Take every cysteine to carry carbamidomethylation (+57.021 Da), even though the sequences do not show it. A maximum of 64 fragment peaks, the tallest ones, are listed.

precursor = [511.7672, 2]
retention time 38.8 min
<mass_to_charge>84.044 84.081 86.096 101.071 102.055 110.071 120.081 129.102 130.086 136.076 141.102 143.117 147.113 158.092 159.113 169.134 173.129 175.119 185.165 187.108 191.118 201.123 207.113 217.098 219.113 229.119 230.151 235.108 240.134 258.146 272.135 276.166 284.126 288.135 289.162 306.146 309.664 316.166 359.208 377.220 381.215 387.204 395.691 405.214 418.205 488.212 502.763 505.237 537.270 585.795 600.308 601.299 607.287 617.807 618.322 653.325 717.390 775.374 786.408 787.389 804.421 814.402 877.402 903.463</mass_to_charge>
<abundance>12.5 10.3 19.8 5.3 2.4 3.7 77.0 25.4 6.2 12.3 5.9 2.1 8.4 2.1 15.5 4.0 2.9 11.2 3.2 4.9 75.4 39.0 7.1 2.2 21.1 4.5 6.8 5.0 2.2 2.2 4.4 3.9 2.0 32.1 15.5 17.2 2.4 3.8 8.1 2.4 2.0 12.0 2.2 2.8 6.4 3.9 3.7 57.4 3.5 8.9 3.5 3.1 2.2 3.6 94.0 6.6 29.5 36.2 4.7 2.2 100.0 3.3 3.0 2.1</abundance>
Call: AFSVISENR
Chance of being right: 0.99
PTMs: none; Calculated mass: 1021.5193 Da; Bond coverage: 7 of 8; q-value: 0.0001; Order not shown by the fragments: A1-F2
Annotated peaks: {"84.044": "immonium E-H2O", "86.096": "immonium L/I", "102.055": "immonium E", "120.081": "immonium F", "158.092": "y1-NH3", "159.113": "internal-SV-CO", "173.129": "internal-IS-CO", "175.119": "y1", "187.108": "internal-SV", "191.118": "a2", "201.123": "internal-IS", "207.113": "internal-FS-CO", "217.098": "internal-FS-H2O", "219.113": "b2", "235.108": "internal-FS", "272.135": "y2-NH3", "288.135": "b3-H2O", "289.162": "y2", "306.146": "b3", "309.664": "y5(2+)", "377.220": "a4", "387.204": "b4-H2O", "405.214": "b4", "418.205": "y3", "488.212": "y4-NH3", "502.763": "parent-H2O(2+)", "505.237": "y4", "600.308": "y5-H2O", "601.299": "y5-NH3", "618.322": "y5", "717.390": "y6", "786.408": "y7-H2O", "787.389": "y7-NH3", "804.421": "y7"}

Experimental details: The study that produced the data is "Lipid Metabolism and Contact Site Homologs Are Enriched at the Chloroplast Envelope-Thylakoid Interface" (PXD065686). Sample: Lathyrus oleraceus. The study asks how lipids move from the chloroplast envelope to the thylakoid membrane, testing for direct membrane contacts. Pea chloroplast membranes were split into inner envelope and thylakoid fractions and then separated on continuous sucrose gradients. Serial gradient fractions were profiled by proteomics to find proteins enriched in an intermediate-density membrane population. Sample details: material: chloroplast membrane fraction; extract: sucrose gradient membrane fraction, in-gel tryptic digest. The proteins were cleaved with trypsin. Data acquired on Orbitrap Eclipse.